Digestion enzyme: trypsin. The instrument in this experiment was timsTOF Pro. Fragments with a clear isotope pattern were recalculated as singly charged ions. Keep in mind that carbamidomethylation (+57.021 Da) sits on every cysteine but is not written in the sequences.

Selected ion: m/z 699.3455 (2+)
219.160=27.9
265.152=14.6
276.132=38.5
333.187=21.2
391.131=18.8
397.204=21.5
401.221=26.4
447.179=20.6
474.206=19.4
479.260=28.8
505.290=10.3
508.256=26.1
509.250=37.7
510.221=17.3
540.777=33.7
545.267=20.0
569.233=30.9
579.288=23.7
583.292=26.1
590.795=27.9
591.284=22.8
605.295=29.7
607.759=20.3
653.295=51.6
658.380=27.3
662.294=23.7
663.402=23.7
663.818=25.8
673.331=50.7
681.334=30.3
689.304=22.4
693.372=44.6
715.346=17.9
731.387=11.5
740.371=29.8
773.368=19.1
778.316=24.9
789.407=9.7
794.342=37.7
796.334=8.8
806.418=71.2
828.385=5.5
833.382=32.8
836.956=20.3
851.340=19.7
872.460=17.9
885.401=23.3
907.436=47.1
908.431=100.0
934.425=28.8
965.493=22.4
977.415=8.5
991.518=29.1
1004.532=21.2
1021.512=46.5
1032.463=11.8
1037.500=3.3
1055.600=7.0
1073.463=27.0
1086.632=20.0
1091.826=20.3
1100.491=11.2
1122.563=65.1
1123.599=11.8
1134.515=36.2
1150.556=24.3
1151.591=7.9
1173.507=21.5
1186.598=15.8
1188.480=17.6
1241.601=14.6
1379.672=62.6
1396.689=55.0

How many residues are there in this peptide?
12 residues in total.

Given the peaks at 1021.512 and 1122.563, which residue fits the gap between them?
The spacing of 101.051 matches threonine (T), whose residue mass is 101.048.

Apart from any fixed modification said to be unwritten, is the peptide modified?
Yes. Present: deamidation on N10.

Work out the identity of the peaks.
y7 (806.418); y10 (1122.563); y9 (1021.512); b2 (276.132); b10-H2O (1134.515); y4 (508.256); y5 (579.288); b4-NH3 (474.206); b9 (1037.500)

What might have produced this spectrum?
  QFTNTNLAFN[Deamidated]AR - 90%

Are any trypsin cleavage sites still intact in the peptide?
Zero.

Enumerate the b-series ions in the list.
b2 and b9.